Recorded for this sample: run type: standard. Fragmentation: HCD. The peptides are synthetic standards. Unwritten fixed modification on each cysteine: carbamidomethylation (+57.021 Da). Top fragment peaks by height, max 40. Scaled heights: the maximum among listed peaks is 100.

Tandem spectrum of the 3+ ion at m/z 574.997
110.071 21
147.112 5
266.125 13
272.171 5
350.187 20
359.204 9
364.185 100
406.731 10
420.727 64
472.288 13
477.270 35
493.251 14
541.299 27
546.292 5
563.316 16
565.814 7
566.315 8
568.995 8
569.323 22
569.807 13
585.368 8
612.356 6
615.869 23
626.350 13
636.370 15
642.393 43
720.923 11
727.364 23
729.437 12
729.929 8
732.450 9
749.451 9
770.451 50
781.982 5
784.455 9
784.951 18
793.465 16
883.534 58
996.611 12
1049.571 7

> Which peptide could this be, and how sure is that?
HQQVPHILQGLLSPR 99%

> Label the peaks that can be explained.
110.071 (imm H), 266.125 (b2), 272.171 (y2), 359.204 (y3), 364.185 (b6^2), 420.727 (b7^2), 472.288 (y4), 477.270 (b8^2), 493.251 (b4), 541.299 (b9^2), 568.995 (p-18^3), 569.323 (p-17^3), 569.807 (b10^2), 585.368 (y5), 615.869 (y11^2), 626.350 (b11^2), 642.393 (y6), 720.923 (y13-17^2), 727.364 (b6), 729.437 (y13^2), 770.451 (y7), 784.455 (y14-18^2), 784.951 (y14-17^2), 793.465 (y14^2), 883.534 (y8), 996.611 (y9)

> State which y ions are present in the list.
y2, y3, y4, y5, y6, y7, y8, y9, y11, y13 and y14.

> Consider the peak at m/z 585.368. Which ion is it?
At m/z 585.368: y5, corresponding to the last 5 residues (LLSPR), charge 1+.